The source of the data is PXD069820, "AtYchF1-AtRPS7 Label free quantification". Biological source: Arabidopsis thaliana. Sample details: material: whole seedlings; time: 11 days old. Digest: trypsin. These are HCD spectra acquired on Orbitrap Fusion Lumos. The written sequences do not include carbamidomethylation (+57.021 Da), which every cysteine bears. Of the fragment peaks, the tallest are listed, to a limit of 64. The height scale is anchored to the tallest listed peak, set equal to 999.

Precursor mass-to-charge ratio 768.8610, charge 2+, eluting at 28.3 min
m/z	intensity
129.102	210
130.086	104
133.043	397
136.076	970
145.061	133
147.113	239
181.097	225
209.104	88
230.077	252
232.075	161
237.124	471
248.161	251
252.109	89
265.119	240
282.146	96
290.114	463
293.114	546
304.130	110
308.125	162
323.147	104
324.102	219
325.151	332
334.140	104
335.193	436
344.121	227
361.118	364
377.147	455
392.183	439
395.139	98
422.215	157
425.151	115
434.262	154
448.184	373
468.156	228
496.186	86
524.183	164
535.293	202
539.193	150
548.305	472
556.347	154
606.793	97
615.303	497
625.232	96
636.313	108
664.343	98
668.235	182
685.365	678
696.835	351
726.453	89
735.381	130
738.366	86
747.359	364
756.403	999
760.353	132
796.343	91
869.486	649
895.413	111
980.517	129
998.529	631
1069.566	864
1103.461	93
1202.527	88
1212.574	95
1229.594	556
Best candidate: [+43.0058]-TYCAEIAHNVSTK [strong]
Modified residues: carbamylation on the N-terminus; Monoisotopic mass: 1535.7038 Da; Precursor error: +2.3 ppm; Intensity explained: 68%; Bond coverage: 12 of 12; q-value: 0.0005; From protein: Large ribosomal subunit protein eL32z (RPL32A, P49211); Position in protein: 92-104; Order not fixed by the main ion series: none
Peak identities: 147.11 -> y1, 248.16 -> y2, 335.19 -> y3, 434.26 -> y4, 548.31 -> y5, 685.37 -> y6, 756.40 -> y7, 869.49 -> y8, 998.53 -> y9, 1069.57 -> y10, 1229.59 -> y11, 615.30 -> y11++, 696.84 -> y12++, 145.06 -> b1, 308.13 -> b2, 468.16 -> b3, 539.19 -> b4, 668.24 -> b5, 1103.46 -> b9, 1202.53 -> b10, 129.10 -> y1-H2O, 130.09 -> y1-NH3, 980.52 -> y9-H2O, 1212.57 -> y11-NH3, 606.79 -> y11-NH3++, 290.11 -> b2-H2O, 760.35 -> precursor-NH3++, 209.10 -> internal-AH, 232.08 -> internal-CA, 252.11 -> internal-HN, 323.15 -> internal-AHN, 324.10 -> internal-YC, 361.12 -> internal-CAE, 395.14 -> internal-YCA, 422.22 -> internal-AHNV, 524.18 -> internal-YCAE, 133.04 -> C(cam) immonium, 136.08 -> Y immonium